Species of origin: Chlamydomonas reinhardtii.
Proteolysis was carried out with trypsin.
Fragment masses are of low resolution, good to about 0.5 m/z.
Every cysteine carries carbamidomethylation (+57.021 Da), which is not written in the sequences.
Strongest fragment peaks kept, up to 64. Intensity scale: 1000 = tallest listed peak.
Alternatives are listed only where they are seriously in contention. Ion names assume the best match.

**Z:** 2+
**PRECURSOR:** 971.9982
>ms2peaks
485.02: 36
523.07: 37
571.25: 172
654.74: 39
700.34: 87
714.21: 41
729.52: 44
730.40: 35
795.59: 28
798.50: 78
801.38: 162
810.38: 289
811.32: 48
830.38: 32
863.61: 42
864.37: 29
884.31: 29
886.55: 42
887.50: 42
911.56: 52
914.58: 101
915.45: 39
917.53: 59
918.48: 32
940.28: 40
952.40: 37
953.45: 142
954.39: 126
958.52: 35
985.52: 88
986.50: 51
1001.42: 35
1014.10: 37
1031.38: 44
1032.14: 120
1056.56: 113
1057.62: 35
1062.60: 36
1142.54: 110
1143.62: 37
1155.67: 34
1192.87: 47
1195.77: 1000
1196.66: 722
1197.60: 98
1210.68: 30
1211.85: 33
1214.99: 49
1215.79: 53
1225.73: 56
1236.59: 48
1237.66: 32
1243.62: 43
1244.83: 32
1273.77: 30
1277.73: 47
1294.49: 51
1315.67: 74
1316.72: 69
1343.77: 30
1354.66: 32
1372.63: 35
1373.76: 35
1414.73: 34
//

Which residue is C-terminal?
Lysine [K].

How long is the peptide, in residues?
Residue count: 19.

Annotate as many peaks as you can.
571.25: y6
700.34: y7 +E
801.38: y8 +T
914.58: y9 +L
985.52: y10 +A
1056.56: y11 +A
1155.67: y12 +V
1315.67: y13 +C
1414.73: y14 +V
887.50: b8
958.52: b9 +A
1142.54: b11 +AL
1243.62: b12 +T
1372.63: b13 +E
1354.66: b13-H2O
915.45: y9 isotope
986.50: y10 isotope
1057.62: y11 isotope
1143.62: b11 isotope
1316.72: y13 isotope
1373.76: b13 isotope

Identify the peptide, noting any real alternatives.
{"TQVAEVCVAALTEPAAANK": "99%"}

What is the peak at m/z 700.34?
You are looking at y7 at m/z 700.34, which corresponds to the last 7 residues (EPAAANK), charge 1+.

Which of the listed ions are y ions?
y6, y7, y8, y9, y10, y11, y12, y13 and y14.

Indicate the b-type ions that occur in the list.
b8, b9, b11, b12 and b13.